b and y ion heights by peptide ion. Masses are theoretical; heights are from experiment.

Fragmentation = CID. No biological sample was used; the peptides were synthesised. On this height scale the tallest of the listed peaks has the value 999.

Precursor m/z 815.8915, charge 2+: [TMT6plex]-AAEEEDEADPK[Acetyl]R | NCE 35
1) 301.207;20 b1
2) 345.224;20 y2
3) 372.244;20 b2
4) 442.277;679 y3
5) 501.287;60 b3
6) 557.304;20 y4
7) 628.341;60 y5
8) 630.330;60 b4
9) 728.836;20 b11++
10) 757.384;140 y6
11) 759.372;60 b5
12) 872.411;30 y7
13) 874.399;170 b6
14) 1001.453;40 y8
15) 1003.442;80 b7
16) 1074.479;30 b8
17) 1130.496;40 y9
18) 1189.506;999 b9
19) 1259.539;10 y10
20) 1330.576;20 y11
21) 1456.664;40 b11

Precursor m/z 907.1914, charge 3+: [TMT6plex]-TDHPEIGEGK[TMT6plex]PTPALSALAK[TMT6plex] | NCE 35
1) 331.218;34 b1
2) 376.276;241 y1
3) 446.245;689 b2
4) 447.313;207 y2
5) 554.777;69 b8++
6) 560.397;103 y3
7) 583.304;276 b3
8) 599.374;34 y10++
9) 631.434;103 y4
10) 680.357;69 b4
11) 718.466;241 y5
12) 761.917;655 b10++
13) 778.003;103 y11++
14) 806.514;448 y12++
15) 809.399;138 b5
16) 810.443;103 b11++
17) 831.550;207 y6
18) 860.967;138 b12++
19) 871.035;276 y13++
20) 922.483;103 b6
21) 945.012;172 b14++
22) 956.088;138 y15++
23) 979.505;69 b7
24) 999.640;310 y8
25) 1001.554;172 b15++
26) 1020.609;207 y16++
27) 1045.070;69 b16++
28) 1069.135;999 y17++
29) 1080.589;138 b17++
30) 1100.688;34 y9
31) 1108.547;138 b8
32) 1137.131;138 b18++
33) 1137.665;964 y18++
34) 1165.569;69 b9
35) 1172.649;138 b19++
36) 1195.178;69 y19++
37) 1197.740;517 y10
38) 1522.827;34 b10

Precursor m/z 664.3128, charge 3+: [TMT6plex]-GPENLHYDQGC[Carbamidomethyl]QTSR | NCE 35
1) 439.240;666 b6++
2) 578.285;666 b8++
3) 626.262;333 y10++
4) 627.330;666 b4
5) 642.315;666 b9++
6) 740.414;999 b5
7) 836.368;333 y7
8) 951.395;666 y8
9) 1114.458;666 y9

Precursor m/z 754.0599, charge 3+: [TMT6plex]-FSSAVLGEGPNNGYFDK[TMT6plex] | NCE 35
1) 376.276;527 y1
2) 377.239;154 b1
3) 429.732;55 y5++
4) 486.753;44 y6++
5) 491.303;461 y2
6) 543.775;33 y7++
7) 551.303;66 b3
8) 592.301;746 y8++
9) 620.812;549 y9++
10) 622.340;176 b4
11) 638.371;922 y3
12) 685.333;198 y10++
13) 713.844;527 y11++
14) 721.408;999 b5
15) 770.386;132 y12++
16) 801.434;209 y4
17) 819.920;66 y13++
18) 834.492;746 b6
19) 855.438;66 y14++
20) 858.456;384 y5
21) 891.514;252 b7
22) 898.954;143 y15++
23) 972.499;99 y6
24) 1020.556;736 b8
25) 1077.578;406 b9
26) 1086.542;33 y7
27) 1174.631;22 b10
28) 1183.594;110 y8
29) 1240.616;77 y9
30) 1288.673;22 b11

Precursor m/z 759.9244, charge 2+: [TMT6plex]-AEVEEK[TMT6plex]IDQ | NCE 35
1) 301.207;271 b1
2) 375.187;11 y3
3) 430.250;999 b2
4) 431.248;174 y5++
5) 529.318;413 b3
6) 545.303;65 y7++
7) 572.834;782 b6++
8) 609.824;119 y8++
9) 629.376;923 b7++
10) 658.361;977 b4
11) 686.890;999 b8++
12) 732.445;815 y4
13) 787.404;576 b5
14) 861.488;673 y5
15) 990.531;619 y6
16) 1089.599;662 y7
17) 1144.661;43 b6
18) 1218.641;434 y8

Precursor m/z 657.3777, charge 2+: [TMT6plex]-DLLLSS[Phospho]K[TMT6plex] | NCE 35
1) 345.197;330 b1
2) 372.199;20 y4++
3) 376.276;999 y1
4) 428.741;440 y5++
5) 458.281;320 b2
6) 485.283;140 y6++
7) 543.274;160 y2
8) 571.365;709 b3
9) 630.306;250 y3
10) 684.449;579 b4
11) 743.390;190 y4
12) 771.481;250 b5
13) 856.474;220 y5
14) 938.480;110 b6
15) 969.558;240 y6

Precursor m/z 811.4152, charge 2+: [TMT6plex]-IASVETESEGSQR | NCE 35
1) 303.178;10 y2
2) 343.254;400 b1
3) 390.210;20 y3
4) 414.291;350 b2
5) 447.231;549 y4
6) 501.323;320 b3
7) 576.274;80 y5
8) 600.392;270 b4
9) 663.306;639 y6
10) 729.434;619 b5
11) 792.348;120 y7
12) 830.482;180 b6
13) 893.396;519 y8
14) 959.525;529 b7
15) 1022.439;400 y9
16) 1046.557;140 b8
17) 1121.507;250 y10
18) 1175.599;440 b9
19) 1208.539;500 y11
20) 1232.621;100 b10
21) 1279.576;999 y12
22) 1319.653;70 b11
23) 1447.711;140 b12

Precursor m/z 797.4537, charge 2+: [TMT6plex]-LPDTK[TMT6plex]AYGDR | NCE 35
1) 343.254;430 b1
2) 347.167;20 y3
3) 440.307;10 b2
4) 507.323;20 b5++
5) 510.231;40 y4
6) 520.290;390 y7++
7) 542.842;30 b6++
8) 555.334;759 b3
9) 581.268;40 y5
10) 624.374;20 b7++
11) 626.330;340 y9++
12) 656.382;20 b4
13) 710.398;769 b9++
14) 938.526;30 y6
15) 1013.640;40 b5
16) 1039.573;919 y7
17) 1084.677;30 b6
18) 1154.600;30 y8
19) 1247.740;30 b7
20) 1251.653;999 y9
21) 1419.788;619 b9

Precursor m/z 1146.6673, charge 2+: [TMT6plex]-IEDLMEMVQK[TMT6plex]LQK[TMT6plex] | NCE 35
1) 343.254;60 b1
2) 376.276;250 y1
3) 472.297;180 b2
4) 504.334;230 y2
5) 587.324;999 b3
6) 601.405;30 y6++
7) 617.418;260 y3
8) 666.926;130 y7++
9) 700.408;330 b4
10) 731.447;50 y8++
11) 796.967;70 y9++
12) 831.448;569 b5
13) 838.462;190 b10++
14) 853.509;799 y10++
15) 895.004;220 b11++
16) 911.023;190 y11++
17) 959.033;370 b12++
18) 960.491;709 b6
19) 974.676;420 y4
20) 975.544;220 y12++
21) 1091.531;490 b7
22) 1102.735;709 y5
23) 1190.600;380 b8
24) 1201.803;460 y6
25) 1318.658;250 b9
26) 1332.844;589 y7
27) 1461.886;400 y8
28) 1592.927;370 y9
29) 1675.916;330 b10
30) 1706.011;669 y10
31) 1789.000;260 b11
32) 1821.038;150 y11
33) 1917.059;290 b12
34) 1950.080;160 y12

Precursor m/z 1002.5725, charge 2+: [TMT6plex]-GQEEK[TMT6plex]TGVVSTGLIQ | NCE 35
1) 544.293;30 b3
2) 594.835;20 b7++
3) 644.369;110 b8++
4) 673.335;40 b4
5) 693.903;160 b9++
6) 737.419;80 b10++
7) 787.943;70 b11++
8) 816.483;440 y8
9) 859.480;190 y14++
10) 873.504;999 y9
11) 929.538;909 b14++
12) 974.552;10 y10
13) 1030.593;20 b5
14) 1131.641;20 b6
15) 1188.662;10 b7
16) 1287.731;70 b8
17) 1331.810;20 y11
18) 1386.799;80 b9
19) 1460.852;20 y12
20) 1473.831;30 b10
21) 1744.984;10 b13

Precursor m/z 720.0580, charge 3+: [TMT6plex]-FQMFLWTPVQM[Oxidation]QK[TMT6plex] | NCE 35
1) 376.276;360 y1
2) 377.239;49 b1
3) 390.218;65 y4++
4) 439.752;33 y5++
5) 488.278;999 y6++
6) 504.334;328 y2
7) 505.297;98 b2
8) 538.802;459 y7++
9) 631.842;98 y8++
10) 636.338;16 b3
11) 651.370;393 y3
12) 688.384;557 y9++
13) 761.918;33 y10++
14) 779.428;295 y4
15) 783.406;147 b4
16) 827.438;311 y11++
17) 878.497;33 y5
18) 896.490;295 b5
19) 975.549;442 y6
20) 1076.597;16 y7
21) 1082.569;131 b6
22) 1183.617;328 b7
23) 1379.738;33 b9

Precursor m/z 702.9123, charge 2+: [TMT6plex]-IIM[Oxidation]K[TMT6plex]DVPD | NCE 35
1) 231.098;30 y2
2) 330.166;10 y3
3) 343.254;60 b1
4) 456.338;50 b2
5) 480.819;20 b4++
6) 538.333;999 b5++
7) 587.867;619 b6++
8) 603.374;20 b3
9) 636.393;60 b7++
10) 802.451;30 y5
11) 949.486;20 y6
12) 1062.570;60 y7
13) 1075.659;20 b5
14) 1174.727;60 b6

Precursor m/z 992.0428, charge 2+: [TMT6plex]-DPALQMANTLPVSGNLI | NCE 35
1) 345.197;30 b1
2) 503.282;70 y5
3) 513.287;20 b3
4) 626.371;50 b4
5) 699.404;829 y7
6) 754.430;80 b5
7) 812.488;170 y8
8) 885.470;70 b6
9) 913.535;50 y9
10) 956.507;170 b7
11) 1027.578;70 y10
12) 1070.550;70 b8
13) 1098.615;40 y11
14) 1171.598;180 b9
15) 1229.656;40 y12
16) 1284.682;999 b10
17) 1357.714;30 y13
18) 1470.798;10 y14
19) 1480.803;160 b12
20) 1567.835;20 b13
21) 1638.888;40 y16

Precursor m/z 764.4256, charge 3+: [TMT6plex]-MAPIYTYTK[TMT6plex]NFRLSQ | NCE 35
1) 234.108;20 y2
2) 347.193;10 y3
3) 361.211;240 b1
4) 432.248;320 b2
5) 503.294;50 y4
6) 529.301;40 b3
7) 561.335;50 y7++
8) 611.859;110 y8++
9) 642.385;250 b4
10) 650.362;90 y5
11) 693.391;90 y9++
12) 743.914;210 y10++
13) 805.448;130 b5
14) 821.457;210 b10++
15) 825.446;150 y11++
16) 881.988;100 y12++
17) 894.992;170 b11++
18) 906.496;90 b6
19) 930.514;999 y13++
20) 966.033;639 y14++
21) 973.042;40 b12++
22) 1029.584;40 b13++
23) 1069.559;849 b7
24) 1073.100;50 b14++
25) 1121.663;50 y7
26) 1170.607;30 b8
27) 1222.711;60 y8
28) 1385.774;30 y9
29) 1486.822;40 y10
30) 1649.885;20 y11